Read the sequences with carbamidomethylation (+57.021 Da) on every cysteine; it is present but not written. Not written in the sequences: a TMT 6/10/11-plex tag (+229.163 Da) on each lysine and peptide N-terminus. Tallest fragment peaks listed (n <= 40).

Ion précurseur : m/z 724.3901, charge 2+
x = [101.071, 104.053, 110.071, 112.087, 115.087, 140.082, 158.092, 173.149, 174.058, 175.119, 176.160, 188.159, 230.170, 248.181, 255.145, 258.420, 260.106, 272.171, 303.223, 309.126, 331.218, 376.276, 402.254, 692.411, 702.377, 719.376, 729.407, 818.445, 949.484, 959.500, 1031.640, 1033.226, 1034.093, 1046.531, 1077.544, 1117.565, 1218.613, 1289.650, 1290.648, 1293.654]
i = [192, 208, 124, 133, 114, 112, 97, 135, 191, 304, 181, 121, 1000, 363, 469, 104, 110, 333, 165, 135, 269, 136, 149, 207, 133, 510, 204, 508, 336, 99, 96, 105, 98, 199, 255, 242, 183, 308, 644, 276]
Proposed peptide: TASTEVMQVPR
ID confidence: confident
Mods: only the fixed ones | Formula: C58[13C]4H107N16[15N]O20S | Calculated mass: 1446.7704 Da | Mass error: -3.2 ppm | Protein's organism: Mus musculus | Residues the ladder does not order: T4-E5
Annotation:
m/z 101.07: imm(Q)
m/z 104.05: imm(M)
m/z 112.09: imm(R-17)
m/z 158.09: y1-17
m/z 175.12: y1
m/z 230.17: tag ion
m/z 255.15: y2-17
m/z 260.11: internal MQ
m/z 272.17: y2
m/z 303.22: a1
m/z 331.22: b1
m/z 402.25: b2
m/z 719.38: b5
m/z 729.41: y6
m/z 818.45: b6
m/z 949.48: b7
m/z 959.50: y8
m/z 1046.53: y9
m/z 1077.54: b8
m/z 1117.57: y10

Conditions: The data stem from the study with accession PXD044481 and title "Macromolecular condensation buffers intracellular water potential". The sample was prepared from Mus musculus. Conditions of this sample: material: primary lung fibroblasts; tmt channels: control, hypoosmotic, hyperosmotic, low temperature, high temperature (duplicates) mixed in one run. Proteins were cut into peptides with trypsin. Acquired on Q Exactive with HCD.